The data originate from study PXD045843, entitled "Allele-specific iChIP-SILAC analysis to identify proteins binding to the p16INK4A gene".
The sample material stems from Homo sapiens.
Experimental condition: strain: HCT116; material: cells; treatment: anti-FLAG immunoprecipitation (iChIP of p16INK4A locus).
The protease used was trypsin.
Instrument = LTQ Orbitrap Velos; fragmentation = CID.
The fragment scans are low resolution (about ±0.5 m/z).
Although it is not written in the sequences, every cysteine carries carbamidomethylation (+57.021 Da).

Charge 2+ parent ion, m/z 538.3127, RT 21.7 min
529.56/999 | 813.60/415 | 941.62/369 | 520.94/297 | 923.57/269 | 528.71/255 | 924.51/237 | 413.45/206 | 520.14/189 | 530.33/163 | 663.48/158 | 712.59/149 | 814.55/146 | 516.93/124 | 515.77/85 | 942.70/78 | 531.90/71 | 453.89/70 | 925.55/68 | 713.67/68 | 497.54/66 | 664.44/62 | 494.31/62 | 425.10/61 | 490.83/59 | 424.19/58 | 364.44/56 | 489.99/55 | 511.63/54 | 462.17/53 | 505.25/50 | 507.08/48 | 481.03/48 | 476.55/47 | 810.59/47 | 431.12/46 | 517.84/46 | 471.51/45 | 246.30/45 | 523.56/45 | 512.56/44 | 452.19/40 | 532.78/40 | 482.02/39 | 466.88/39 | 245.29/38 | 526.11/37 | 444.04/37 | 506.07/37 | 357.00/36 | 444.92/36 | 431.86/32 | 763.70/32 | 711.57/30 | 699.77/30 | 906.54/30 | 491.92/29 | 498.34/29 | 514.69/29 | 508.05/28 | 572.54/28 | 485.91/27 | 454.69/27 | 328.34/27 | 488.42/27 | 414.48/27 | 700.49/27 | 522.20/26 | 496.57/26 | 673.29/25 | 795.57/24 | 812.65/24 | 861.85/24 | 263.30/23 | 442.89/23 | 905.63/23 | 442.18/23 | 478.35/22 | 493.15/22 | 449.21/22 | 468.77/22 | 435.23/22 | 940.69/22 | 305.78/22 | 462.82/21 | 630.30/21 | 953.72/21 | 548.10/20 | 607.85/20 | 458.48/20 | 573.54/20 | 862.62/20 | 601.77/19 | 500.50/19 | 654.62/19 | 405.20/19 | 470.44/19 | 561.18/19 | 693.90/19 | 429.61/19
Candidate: K(+6)QTPSDFLK(+6)
P(correct): 0.99
Modifications: a heavy SILAC label on K1 and a heavy SILAC label on K9; Precursor mass error: -0.3 ppm; Intensity explained: 45%; Bonds covered: 6 of 8; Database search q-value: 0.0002; Source protein: U6 snRNA-associated Sm-like protein LSm6 (LSM6, P62312); Neutral mass: 1074.611 Da; Residues whose order the peaks leave open: P4-D6
Ions assigned:
529.56,precursor-H2O(2+)
813.60,y7
941.62,y8
923.57,b8
413.45,y3
663.48,b6
712.59,y6
814.55,y7 13C
942.70,y8 13C
713.67,y6 13C
664.44,b6 13C
364.44,b3
810.59,b7
246.30,b2-NH3
245.29,b2-H2O
414.48,y3 13C
795.57,y7-H2O
263.30,b2
905.63,b8-H2O